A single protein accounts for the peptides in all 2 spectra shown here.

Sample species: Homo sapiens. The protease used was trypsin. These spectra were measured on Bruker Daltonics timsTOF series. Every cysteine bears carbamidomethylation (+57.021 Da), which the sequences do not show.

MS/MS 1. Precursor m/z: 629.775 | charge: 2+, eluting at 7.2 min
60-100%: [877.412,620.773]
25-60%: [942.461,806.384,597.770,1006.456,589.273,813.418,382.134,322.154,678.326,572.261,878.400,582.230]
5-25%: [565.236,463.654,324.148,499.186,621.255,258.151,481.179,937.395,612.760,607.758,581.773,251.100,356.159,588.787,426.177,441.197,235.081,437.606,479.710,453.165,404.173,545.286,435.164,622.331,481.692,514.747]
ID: N(+0.98)HEAQIQDM(+15.99)R
Probability correct: 0.99
Labelled peaks:
- 235.081: b(2)-H2O
- 322.154: y(2)
- 382.134: b(3)
- 435.164: b(4)-H2O
- 453.165: b(4)
- 565.236: y(4)
- 572.261: y(9)^2
- 620.773: prec-H2O^2
- 621.255: prec-NH3^2
- 678.326: y(5)
- 806.384: y(6)
- 813.418: y(7)-CH4SO
- 877.412: y(7)
- 937.395: b(8)
- 942.461: y(8)-CH4SO
- 1006.456: y(8)

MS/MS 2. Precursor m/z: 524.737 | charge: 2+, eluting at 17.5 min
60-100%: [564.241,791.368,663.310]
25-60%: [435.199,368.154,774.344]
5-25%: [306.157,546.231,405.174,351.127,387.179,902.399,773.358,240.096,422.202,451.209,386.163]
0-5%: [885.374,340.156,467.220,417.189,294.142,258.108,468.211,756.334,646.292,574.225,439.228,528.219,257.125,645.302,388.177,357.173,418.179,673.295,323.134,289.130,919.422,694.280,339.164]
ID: EQQVEEMR
Probability correct: 0.99
Labelled peaks:
- 240.096: b(2)-H2O
- 257.125: QQ internal
- 258.108: b(2)
- 289.130: y(2)-NH3
- 306.157: y(2)
- 339.164: QVE-H2O internal
- 357.173: QVE internal
- 368.154: b(3)-H2O
- 386.163: b(3)
- 387.179: y(6)-H2O^2
- 417.189: y(3)-H2O
- 418.179: y(3)-NH3
- 435.199: y(3)
- 451.209: y(7)-H2O^2
- 467.220: b(4)-H2O
- 468.211: b(4)-NH3
- 546.231: y(4)-H2O
- 564.241: y(4)
- 645.302: y(5)-H2O
- 663.310: y(5)
- 773.358: y(6)-H2O
- 774.344: y(6)-NH3
- 791.368: y(6)
- 902.399: y(7)-NH3
- 919.422: y(7)

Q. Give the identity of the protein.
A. Myosin-10 (MYH10, P35580).